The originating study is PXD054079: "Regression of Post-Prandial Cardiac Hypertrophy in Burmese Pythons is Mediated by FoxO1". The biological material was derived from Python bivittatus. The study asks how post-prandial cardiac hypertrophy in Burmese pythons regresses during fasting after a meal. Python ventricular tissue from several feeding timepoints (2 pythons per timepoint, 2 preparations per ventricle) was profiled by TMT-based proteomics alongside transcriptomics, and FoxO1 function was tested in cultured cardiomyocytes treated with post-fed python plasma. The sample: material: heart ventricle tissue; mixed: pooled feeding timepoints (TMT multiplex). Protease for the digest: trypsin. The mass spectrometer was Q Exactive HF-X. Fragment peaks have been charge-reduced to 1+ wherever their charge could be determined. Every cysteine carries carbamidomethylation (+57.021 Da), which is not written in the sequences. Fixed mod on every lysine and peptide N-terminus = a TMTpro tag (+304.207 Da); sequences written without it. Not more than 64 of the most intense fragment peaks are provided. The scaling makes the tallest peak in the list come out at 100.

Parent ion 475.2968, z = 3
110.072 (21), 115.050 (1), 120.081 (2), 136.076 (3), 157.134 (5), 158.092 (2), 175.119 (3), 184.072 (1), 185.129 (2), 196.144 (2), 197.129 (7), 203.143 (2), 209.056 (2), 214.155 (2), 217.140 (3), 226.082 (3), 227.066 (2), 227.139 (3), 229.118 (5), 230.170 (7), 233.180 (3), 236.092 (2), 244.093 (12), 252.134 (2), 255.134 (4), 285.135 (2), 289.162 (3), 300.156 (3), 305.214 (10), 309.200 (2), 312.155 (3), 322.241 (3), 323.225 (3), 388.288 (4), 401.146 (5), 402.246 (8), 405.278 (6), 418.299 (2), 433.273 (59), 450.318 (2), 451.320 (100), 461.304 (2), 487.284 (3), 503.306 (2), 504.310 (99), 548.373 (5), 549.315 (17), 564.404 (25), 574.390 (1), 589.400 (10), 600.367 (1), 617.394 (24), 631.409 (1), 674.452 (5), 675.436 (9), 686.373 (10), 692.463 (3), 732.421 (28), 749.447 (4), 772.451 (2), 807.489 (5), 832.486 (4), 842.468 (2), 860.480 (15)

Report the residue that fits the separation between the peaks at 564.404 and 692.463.
The residue matching the gap of 128.059 is glutamine (Q), residue mass 128.059.

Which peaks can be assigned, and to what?
451.320 → y1
564.404 → y2
692.463 → y3
807.489 → y4
433.273 → b1
504.310 → b2
617.394 → b3
732.421 → b4
860.480 → b5
674.452 → y3-H2O
675.436 → y3-NH3
487.284 → b2-NH3
600.367 → b3-NH3
842.468 → b5-H2O
405.278 → a1
589.400 → a3
832.486 → a5
157.134 → int. AI-CO
185.129 → int. AI
229.118 → int. ID
244.093 → int. DQ
300.156 → int. AID
305.214 → tag ion

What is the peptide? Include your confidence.
QAIDQIK
Conf.: very high

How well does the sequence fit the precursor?
Error in ppm: -0.4 (calculated m/z 475.2970).

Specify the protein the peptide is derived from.
Alpha-1,4 glucan phosphorylase (PYGL, A0A9F2R5Y2), residues 741 to 747.

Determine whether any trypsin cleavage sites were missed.
No site was missed.

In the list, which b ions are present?
b1, b2, b3, b4 and b5.